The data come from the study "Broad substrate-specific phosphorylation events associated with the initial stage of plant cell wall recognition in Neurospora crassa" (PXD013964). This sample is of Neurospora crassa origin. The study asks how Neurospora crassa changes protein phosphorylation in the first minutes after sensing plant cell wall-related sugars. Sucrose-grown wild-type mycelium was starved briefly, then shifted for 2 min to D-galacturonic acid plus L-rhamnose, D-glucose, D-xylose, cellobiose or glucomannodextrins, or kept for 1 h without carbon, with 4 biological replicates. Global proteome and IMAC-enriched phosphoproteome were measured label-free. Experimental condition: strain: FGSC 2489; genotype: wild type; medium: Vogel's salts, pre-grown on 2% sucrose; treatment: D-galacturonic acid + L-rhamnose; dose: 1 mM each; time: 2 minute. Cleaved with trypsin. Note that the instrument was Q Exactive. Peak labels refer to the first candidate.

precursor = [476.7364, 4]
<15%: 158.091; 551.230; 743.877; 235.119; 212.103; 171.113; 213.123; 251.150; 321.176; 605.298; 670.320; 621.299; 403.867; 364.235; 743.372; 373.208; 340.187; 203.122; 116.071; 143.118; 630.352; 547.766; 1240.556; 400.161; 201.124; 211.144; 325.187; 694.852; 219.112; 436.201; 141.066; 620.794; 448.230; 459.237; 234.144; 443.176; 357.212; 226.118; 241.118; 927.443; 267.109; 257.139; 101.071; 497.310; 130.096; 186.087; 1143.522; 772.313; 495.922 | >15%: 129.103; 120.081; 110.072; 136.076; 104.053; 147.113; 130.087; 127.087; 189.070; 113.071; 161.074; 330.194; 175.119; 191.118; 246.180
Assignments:
147.113 → y1 +K
246.180 → y2 +V
694.852 → y12++
743.372 → y13++ +P
495.922 → y13+++
189.070 → b2 +MG
129.103 → y1-H2O
130.087 → y1-NH3
357.212 → y3-H2O
459.237 → y4-NH3
670.320 → b12-H2O++
161.074 → a2
104.053 → M immonium
743.877 → y13++ M+1
Suggested sequence: MGMVPTDKEDRPATEVK - fairly confident
Modified residues: none; Molecular formula: C79H134N22O28S2; Precursor error: -0.8 ppm; Intensity explained: 37%; Bonds covered: 5 of 16; Protein: Peptidyl-prolyl cis-trans isomerase-like 1 (ppi-1, Q7SF72); Location: 133-149; Observed mass: 1902.916 Da; Residues whose order the peaks leave open: M1-G2, M3-V4, T6-E15